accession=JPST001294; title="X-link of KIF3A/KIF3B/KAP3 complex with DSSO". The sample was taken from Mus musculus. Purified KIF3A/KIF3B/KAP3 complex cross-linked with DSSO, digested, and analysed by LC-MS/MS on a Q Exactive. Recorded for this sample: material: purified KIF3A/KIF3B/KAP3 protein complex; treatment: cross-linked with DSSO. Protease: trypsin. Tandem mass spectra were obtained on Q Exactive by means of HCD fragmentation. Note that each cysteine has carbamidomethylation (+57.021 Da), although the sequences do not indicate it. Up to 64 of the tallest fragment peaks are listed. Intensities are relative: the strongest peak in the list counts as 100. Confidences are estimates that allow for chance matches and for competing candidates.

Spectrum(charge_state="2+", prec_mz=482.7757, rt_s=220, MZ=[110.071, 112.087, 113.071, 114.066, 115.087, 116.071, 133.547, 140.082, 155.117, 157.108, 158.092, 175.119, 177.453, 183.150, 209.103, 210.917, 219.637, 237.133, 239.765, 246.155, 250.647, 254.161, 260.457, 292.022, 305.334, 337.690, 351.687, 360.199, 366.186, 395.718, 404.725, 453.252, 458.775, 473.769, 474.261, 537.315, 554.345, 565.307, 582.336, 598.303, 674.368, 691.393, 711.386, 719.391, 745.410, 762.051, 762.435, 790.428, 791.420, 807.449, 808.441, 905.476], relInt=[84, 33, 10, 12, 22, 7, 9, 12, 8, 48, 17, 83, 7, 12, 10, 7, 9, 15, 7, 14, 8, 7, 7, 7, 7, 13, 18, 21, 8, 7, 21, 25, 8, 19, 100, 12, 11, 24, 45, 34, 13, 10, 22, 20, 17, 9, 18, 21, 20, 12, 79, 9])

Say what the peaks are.
175.119 = y1, 246.155 = y2, 598.303 = y5, 711.386 = y6, 808.441 = y7, 404.725 = y7++, 254.161 = b2, 582.336 = b5, 719.391 = b6, 360.199 = b6++, 790.428 = b7, 395.718 = b7++, 157.108 = y1-H2O, 158.092 = y1-NH3, 366.186 = y3-NH3, 791.420 = y7-NH3, 237.133 = b2-NH3, 565.307 = b5-NH3, 351.687 = b6-NH3++, 691.393 = a6, 762.435 = a7, 473.769 = parent-H2O++, 474.261 = parent-NH3++, 209.103 = int(HA), 110.071 = immonium H, 112.087 = immonium R-NH3

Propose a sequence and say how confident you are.
- RPLSQHAR [0.98]

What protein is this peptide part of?
Kinesin-like protein KIF3B (Kif3b, Q61771), residues 637 to 644.

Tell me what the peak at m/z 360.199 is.
At m/z 360.199: b6++, corresponding to the first 6 residues (RPLSQH), charge 2+.

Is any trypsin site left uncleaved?
None were missed.

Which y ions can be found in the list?
y1, y2, y5, y6 and y7.